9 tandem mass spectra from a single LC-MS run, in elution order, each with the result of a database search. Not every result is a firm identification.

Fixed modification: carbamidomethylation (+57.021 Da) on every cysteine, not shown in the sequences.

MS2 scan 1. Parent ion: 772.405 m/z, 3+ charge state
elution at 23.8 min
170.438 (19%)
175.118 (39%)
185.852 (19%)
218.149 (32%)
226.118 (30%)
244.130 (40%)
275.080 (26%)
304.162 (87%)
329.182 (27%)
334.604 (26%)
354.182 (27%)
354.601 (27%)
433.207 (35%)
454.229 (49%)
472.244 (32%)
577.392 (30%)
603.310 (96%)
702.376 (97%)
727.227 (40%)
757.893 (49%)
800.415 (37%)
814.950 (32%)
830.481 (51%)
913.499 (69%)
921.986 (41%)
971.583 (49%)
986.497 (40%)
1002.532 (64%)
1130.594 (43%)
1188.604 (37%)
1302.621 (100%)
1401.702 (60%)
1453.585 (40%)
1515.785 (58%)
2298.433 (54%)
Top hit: VDKENTIIVDGQGDKVAVEER via the M+1 peak (99%)
From protein: Chaperonin GroEL (groL, E6MF26); Residues: 323-343
Annotated peaks:
175.12,y1
244.13,internal DK
304.16,y2
329.18,internal NTI
433.21,y3
454.23,b4-H2O
472.24,b4
603.31,y5
702.38,y6
757.89,y14++
800.42,b7
830.48,y7
913.50,b8
921.99,y17++
986.50,y18++
1002.53,y9
1130.59,y10
1302.62,y12
1401.70,y13

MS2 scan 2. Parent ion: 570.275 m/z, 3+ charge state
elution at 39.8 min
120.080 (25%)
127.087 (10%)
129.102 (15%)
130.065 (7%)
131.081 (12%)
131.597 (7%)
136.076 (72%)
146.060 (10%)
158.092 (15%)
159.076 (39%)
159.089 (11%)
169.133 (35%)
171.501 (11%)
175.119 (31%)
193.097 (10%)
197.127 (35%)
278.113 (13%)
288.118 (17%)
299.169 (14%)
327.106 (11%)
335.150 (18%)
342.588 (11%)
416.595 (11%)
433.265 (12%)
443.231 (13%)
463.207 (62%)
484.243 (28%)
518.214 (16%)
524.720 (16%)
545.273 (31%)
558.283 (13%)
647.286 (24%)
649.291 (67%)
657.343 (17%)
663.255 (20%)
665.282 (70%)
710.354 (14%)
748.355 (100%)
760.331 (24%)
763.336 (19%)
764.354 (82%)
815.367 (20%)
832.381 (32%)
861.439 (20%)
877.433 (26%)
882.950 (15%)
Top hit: TGEPVYNAIVW(+15.99)QCR (70%) or something unlisted (30%)
Annotated peaks:
131.08,a2
136.08,Imm-Y
158.09,y1-NH3
159.08,b2
169.13,internal PV-CO
175.12,y1
197.13,internal PV
278.11,internal YN
288.12,b3
299.17,internal NAI
335.15,y2
463.21,y3
484.24,b5
545.27,internal PVYNA
665.28,y4
764.35,y5
815.37,b8-NH3
832.38,b8
877.43,y6

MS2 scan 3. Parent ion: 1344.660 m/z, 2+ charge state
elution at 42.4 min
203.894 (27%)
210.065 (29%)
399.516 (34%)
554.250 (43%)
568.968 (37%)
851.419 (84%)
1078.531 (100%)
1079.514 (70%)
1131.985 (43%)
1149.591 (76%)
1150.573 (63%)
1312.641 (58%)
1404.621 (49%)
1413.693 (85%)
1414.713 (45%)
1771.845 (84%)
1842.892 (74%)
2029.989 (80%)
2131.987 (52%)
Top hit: VVAESATSTATQQTYAGGISQQFWR via the M+1 peak (60%) or VVAESATSTATQ(+0.98)QTYAGGISQQFWR (15%) or VVAESATSTATQQ(+0.98)TYAGGISQQFWR (15%)
From protein: Glycosyl hydrolase family 25 (HMP0721_0693, E6MFB0); Residues: 306-330
Annotated peaks (first sequence):
851.42,y6
1078.53,y9
1149.59,y10
1312.64,y11
1413.69,y12
2029.99,y18

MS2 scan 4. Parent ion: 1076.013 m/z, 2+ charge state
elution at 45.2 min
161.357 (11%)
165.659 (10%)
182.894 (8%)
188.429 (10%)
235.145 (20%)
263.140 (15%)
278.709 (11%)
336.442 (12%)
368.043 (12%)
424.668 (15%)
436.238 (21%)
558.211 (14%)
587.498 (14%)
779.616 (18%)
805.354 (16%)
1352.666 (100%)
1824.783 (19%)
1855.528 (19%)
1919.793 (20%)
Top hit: YVSDYGLPEYDAEVLTTSK via the M+1 peak (60%) or something unlisted (40%)
Annotated peaks:
235.15,a2
263.14,b2
436.24,y4
1352.67,y12

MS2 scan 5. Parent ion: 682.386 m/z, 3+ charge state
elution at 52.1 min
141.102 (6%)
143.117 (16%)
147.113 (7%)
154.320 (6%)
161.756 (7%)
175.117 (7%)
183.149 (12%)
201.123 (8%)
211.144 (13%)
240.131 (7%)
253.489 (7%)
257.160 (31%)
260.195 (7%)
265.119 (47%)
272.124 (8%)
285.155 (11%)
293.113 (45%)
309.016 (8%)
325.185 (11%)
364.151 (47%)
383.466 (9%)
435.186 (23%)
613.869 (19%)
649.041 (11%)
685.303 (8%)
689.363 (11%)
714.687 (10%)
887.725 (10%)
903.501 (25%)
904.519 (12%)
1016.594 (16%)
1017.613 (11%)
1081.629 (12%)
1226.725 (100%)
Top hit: YEAAVGGGIPIIGSLKEELK via the M+1 peak (90%)
From protein: Homoserine dehydrogenase (HMP0721_0383, E6MEF0); Residues: 125-144
Annotated peaks:
147.11,y1
183.15,internal IP-CO
201.12,internal SL
211.14,internal IP
260.20,y2
265.12,a2
272.12,internal EAA
285.16,internal AVGG
293.11,b2
325.19,internal GGIP
364.15,b3
435.19,b4
613.87,y11++
903.50,y8
1016.59,y9
1226.73,y11

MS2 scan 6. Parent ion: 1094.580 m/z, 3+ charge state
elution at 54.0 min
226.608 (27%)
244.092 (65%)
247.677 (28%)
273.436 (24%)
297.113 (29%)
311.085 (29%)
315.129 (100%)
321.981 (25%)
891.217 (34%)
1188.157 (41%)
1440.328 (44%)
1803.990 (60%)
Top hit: DQAVQITSAETLGYPLFIKPVNM(+15.99)GSSVGITK via the M+1 peak (50%) or something unlisted (50%)
Annotated peaks:
244.09,b2
315.13,b3
1803.99,y17

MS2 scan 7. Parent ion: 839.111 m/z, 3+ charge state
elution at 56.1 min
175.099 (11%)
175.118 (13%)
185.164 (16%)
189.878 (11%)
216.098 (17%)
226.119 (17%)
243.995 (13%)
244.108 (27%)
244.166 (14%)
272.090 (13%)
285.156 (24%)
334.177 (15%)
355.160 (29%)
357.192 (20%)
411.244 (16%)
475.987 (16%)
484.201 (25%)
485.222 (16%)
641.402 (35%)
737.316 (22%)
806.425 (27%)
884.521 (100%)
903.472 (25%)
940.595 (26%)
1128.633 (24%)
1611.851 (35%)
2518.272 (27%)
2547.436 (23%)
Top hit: WGLVNAVYPQEELMPAAEKLAGK via the M+1 peak (60%) or something unlisted (40%)
Annotated peaks:
244.11,b2
285.16,internal VNA
334.18,internal AVY
355.16,internal PQE
357.19,b3
484.20,internal PQEE
806.43,y15++
884.52,y9
903.47,b8
1611.85,y15

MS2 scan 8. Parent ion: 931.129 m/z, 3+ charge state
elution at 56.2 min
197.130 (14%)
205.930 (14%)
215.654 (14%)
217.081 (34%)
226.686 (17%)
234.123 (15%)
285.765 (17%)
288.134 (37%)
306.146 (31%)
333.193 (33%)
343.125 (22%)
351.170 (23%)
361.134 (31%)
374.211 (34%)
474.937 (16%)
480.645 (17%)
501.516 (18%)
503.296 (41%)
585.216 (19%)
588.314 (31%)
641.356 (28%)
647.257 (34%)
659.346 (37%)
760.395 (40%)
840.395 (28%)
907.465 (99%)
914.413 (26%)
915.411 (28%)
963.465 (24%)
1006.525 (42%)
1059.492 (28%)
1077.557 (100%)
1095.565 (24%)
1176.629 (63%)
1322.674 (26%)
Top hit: AHAYGM(+15.99)PGITVDGNDVVAVFTAVDQAR via the M+1 peak (70%) or AH(+15.99)AYGMPGITVDGNDVVAVFTAVDQAR via the M+1 peak (10%) or AHAYGMP(+15.99)GITVDGNDVVAVFTAVDQAR via the M+1 peak (5%) or something unlisted (15%)
From protein: Dehydrogenase E1 component (HMP0721_0060, E6MDH8); Residues: 200-226
Annotated peaks (first sequence):
374.21,y3
588.31,y5
647.26,b6
659.35,y6
760.40,y7
907.47,y8
914.41,b9
915.41,b9 M+1
1006.53,y9
1077.56,y10
1176.63,y11

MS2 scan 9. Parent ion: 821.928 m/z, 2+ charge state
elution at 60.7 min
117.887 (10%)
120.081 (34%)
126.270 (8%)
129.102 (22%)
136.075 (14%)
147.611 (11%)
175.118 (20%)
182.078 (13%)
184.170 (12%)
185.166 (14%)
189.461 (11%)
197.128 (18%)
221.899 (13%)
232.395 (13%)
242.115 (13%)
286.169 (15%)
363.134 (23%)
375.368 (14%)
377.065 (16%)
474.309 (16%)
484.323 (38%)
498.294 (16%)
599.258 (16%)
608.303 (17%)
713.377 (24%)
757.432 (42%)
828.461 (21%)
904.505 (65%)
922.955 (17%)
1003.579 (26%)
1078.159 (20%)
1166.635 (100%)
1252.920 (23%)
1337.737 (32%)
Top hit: ASM(+15.99)GIYVFSWPVLR via the M+1 peak (99%)
From protein: Glucose-1-phosphate adenylyltransferase (glgC, E6MEA4); Residues: 189-202
Annotated peaks:
120.08,Imm-F
136.08,Imm-Y
175.12,y1
197.13,internal PV
242.12,b3-CH4SO
363.13,b4
484.32,y4
757.43,y6
904.51,y7
1003.58,y8
1166.64,y9

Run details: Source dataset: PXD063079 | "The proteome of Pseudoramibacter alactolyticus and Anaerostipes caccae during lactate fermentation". Species in the dataset: Anaerostipes caccae and Pseudoramibacter alactolyticus. Experimental condition: material: cells; time: mid-exponential phase. Digestion protease: trypsin. How were the spectra acquired? On Q Exactive, using HCD.